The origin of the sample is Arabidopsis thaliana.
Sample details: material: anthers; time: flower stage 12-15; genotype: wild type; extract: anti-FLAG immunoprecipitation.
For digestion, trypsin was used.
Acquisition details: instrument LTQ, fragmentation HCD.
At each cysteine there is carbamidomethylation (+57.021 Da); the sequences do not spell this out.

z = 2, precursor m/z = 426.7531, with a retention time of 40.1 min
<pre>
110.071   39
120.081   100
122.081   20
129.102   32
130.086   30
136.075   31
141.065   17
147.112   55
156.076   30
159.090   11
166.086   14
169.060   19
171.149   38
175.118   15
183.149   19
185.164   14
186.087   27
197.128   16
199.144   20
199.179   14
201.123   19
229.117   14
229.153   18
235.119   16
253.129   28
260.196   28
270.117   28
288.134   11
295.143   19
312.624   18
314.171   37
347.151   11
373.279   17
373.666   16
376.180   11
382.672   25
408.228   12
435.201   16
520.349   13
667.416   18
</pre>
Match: ANFFIIK, probability 99%
Modified residues: none | Elemental formula: C43H65N9O9 | Calculated monoisotopic mass: 851.4905 Da | Measured neutral mass: 851.492 Da | Order not shown by the fragments: A1-N2
Annotated peaks: 147.112 -> y1, 260.196 -> y2, 373.279 -> y3, 520.349 -> y4, 667.416 -> y5, 186.087 -> b2, 129.102 -> y1-H2O, 130.086 -> y1-NH3, 169.060 -> b2-NH3, 408.228 -> int. FFI, 120.081 -> imm F